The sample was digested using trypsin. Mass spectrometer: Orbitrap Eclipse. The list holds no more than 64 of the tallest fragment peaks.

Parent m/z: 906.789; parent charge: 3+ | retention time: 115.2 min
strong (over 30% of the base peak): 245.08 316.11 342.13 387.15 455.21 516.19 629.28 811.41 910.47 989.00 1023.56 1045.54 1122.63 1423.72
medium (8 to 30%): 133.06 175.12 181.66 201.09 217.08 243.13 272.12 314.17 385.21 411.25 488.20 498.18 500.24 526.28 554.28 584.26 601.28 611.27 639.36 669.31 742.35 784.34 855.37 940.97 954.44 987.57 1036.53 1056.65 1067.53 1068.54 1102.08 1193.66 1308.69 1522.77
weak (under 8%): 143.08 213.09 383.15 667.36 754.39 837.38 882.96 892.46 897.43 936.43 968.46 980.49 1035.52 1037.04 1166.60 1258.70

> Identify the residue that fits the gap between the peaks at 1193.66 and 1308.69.
They sit 115.03 apart, and that matches aspartate (D) (residue mass 115.03).

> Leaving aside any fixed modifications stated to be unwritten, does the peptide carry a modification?
No, there is none to report.

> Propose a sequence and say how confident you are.
DEAAEIIPDELVDDAVIVGDIDHVR [99%]

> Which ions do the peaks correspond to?
m/z 143.08: int. AA
m/z 175.12: y1+
m/z 201.09: int. EA
m/z 213.09: int. PD
m/z 217.08: a2+
m/z 243.13: int. EI
m/z 245.08: b2+
m/z 272.12: int. EAA
m/z 314.17: int. AEI
m/z 316.11: b3+
m/z 342.13: int. PDE
m/z 385.21: int. AAEI
m/z 387.15: b4+
m/z 411.25: y3+
m/z 455.21: int. IPDE
m/z 488.20: a5+
m/z 498.18: b5-H2O+
m/z 516.19: b5+
m/z 554.28: int. PDELV
m/z 601.28: a6+
m/z 611.27: b6-H2O+
m/z 629.28: b6+
m/z 639.36: y5+
m/z 669.31: int. PDELVD
m/z 742.35: b7+
m/z 754.39: y6+
m/z 811.41: y7+
m/z 882.96: y16++
m/z 892.46: y8-H2O+
m/z 910.47: y8+
m/z 936.43: b9-H2O+
m/z 954.44: b9+
m/z 980.49: y18-NH3++
m/z 989.00: y18++
m/z 1023.56: y9+
m/z 1036.53: y19-H2O++
m/z 1045.54: y19++
m/z 1102.08: y20++
m/z 1122.63: y10+
m/z 1166.60: y21++
m/z 1193.66: y11+
m/z 1308.69: y12+
m/z 1423.72: y13+